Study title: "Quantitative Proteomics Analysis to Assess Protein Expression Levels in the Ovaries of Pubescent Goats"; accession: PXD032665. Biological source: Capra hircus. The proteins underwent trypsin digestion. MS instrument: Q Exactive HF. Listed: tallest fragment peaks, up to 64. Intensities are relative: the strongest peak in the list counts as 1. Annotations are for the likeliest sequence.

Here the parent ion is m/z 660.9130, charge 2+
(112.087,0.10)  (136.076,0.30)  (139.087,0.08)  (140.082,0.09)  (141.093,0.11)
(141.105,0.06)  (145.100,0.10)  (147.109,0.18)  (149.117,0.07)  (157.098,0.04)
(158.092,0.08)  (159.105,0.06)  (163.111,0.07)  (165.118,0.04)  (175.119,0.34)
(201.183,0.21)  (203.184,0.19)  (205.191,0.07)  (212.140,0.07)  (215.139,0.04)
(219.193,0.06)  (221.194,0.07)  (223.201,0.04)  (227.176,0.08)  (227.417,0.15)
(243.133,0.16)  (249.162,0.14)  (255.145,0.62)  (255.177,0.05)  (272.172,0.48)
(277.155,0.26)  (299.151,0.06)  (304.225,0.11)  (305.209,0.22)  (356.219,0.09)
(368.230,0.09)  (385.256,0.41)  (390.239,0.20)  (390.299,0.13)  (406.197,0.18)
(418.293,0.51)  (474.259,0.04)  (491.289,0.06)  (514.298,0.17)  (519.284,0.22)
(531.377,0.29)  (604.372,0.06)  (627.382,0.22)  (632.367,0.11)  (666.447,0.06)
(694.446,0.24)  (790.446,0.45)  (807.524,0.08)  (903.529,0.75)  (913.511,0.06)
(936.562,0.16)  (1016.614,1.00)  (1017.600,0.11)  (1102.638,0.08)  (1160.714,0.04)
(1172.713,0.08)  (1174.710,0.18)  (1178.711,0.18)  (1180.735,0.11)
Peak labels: y7 = 903.529; y2-17 = 255.145; b1 = 418.293; y2 = 272.172; y6 = 790.446; y3 = 385.256; y1 = 175.119; immonium Y = 136.076; b2 = 531.377; int(LY) = 277.155; b3 = 694.446; int(LYLE) = 519.284; y5 = 627.382; int(LYL) = 390.239; int(YLE) = 406.197; y4 = 514.298; b5 = 936.562; int(LE) = 243.133; int(LY-28) = 249.162; a1 = 390.299; immonium R-17 = 112.087; int(LEI) = 356.219; y3-17 = 368.230; b4 = 807.524; y1-17 = 158.092; a3 = 666.447; int(LE-28) = 215.139
Putative IDs:
1) [iTRAQ8plex]-ILYLEIPR | 0.99
Chemical formula: C56[13C]7H105N14[15N]O15
Calculated monoisotopic mass: 1319.8120 Da
Error: -0.4 ppm
Intensity explained: 61%
Bond coverage: 7 of 7
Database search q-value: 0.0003
Protein: Bifunctional polynucleotide phosphatase/kinase (PNKP, A0A8C2S4J5)
Location: 211-218
Stretches of unproven order: none